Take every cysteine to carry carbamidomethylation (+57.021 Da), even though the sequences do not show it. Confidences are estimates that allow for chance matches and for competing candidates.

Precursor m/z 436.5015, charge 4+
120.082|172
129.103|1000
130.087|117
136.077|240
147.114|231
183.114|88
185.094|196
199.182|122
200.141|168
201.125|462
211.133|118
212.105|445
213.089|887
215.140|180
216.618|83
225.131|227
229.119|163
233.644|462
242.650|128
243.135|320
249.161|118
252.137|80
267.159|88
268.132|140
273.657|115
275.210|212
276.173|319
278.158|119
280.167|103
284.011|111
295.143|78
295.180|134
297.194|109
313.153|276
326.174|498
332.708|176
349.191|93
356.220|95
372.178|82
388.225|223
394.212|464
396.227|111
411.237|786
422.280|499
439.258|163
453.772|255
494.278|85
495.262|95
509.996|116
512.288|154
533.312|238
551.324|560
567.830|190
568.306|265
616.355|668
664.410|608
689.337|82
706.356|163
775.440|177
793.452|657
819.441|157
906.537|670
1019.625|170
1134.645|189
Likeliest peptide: KAPNTPDILEIEFKK 0.99
Mods: none
Calculated monoisotopic mass: 1741.9614 Da
Mass error: +8.9 ppm
Bond coverage: 13 of 14
Protein: Argininosuccinate synthase (ASS1, P00966)
Protein positions: 215-229
Species: Homo sapiens
Measured neutral mass: 1741.977 Da
Ion assignments: {"imm. F": 120.082, "y1-H2O": 129.103, "y1-NH3": 130.087, "y1": 147.114, "b2-NH3": 183.114, "internal PD-CO": 185.094, "b2": 200.141, "internal DI-CO": 201.125, "internal PN": 212.105, "internal PD": 213.089, "internal LE-CO": 215.140, "internal DI": 229.119, "internal LE": 243.135, "y4-H2O++": 267.159, "y2": 275.210, "internal FK": 276.173, "b3-NH3": 280.167, "internal PNT-H2O": 295.143, "b3": 297.194, "internal PNT": 313.153, "internal PDI": 326.174, "y5++": 332.708, "internal ILE": 356.220, "internal EIE": 372.178, "y6-H2O++": 388.225, "b4-NH3": 394.212, "b4": 411.237, "y3": 422.280, "internal PDIL": 439.258, "y7++": 453.772, "b5-H2O": 494.278, "b5-NH3": 495.262, "b5": 512.288, "y4-H2O": 533.312, "y4": 551.324, "y9++": 567.830, "internal PDILE": 568.306, "y10++": 616.355, "y5": 664.410, "b7-H2O": 706.356, "y6-H2O": 775.440, "y6": 793.452, "b8-H2O": 819.441, "y7": 906.537, "y8": 1019.625, "y9": 1134.645}

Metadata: Sample from Homo sapiens. MS2 fragmentation method: HCD.